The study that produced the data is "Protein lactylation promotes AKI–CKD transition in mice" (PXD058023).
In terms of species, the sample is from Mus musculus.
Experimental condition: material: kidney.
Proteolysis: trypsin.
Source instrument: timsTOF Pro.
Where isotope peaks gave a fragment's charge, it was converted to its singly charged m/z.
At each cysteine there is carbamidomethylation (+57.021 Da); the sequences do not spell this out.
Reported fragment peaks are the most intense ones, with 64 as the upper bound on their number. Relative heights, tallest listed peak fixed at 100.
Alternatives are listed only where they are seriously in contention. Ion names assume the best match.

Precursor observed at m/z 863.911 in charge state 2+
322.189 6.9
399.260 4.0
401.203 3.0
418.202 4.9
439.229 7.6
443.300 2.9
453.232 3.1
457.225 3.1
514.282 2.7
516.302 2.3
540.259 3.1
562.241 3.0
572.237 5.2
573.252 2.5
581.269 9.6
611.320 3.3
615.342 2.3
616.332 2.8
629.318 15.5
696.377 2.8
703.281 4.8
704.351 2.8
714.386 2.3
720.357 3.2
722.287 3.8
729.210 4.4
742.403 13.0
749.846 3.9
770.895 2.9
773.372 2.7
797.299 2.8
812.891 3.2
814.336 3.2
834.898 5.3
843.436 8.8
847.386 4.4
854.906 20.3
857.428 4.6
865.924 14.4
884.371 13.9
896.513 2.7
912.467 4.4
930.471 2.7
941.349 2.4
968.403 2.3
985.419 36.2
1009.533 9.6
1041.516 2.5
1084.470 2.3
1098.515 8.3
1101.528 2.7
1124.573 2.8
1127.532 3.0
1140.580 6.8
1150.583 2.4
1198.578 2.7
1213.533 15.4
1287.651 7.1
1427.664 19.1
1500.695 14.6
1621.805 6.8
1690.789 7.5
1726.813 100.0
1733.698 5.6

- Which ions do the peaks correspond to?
  y2 at 322.19; int. LAK(hib) at 399.26; int. AK(hib)D at 401.20; b8-NH3^2+ at 457.23; b4 at 514.28; y5 at 581.27; b5 at 629.32; b6 at 742.40; y13^2+ at 749.85; b7 at 843.44; parent-H2O^2+ at 854.91; y8 at 884.37; b8-H2O at 912.47; b8 at 930.47; y9-NH3 at 968.40; y9 at 985.42; y10 at 1098.52; y11 at 1213.53; y12 at 1427.66; parent at 1726.81

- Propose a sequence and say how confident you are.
  #1 DLAK(hib)DITSDTSGDFR (prob. 0.90)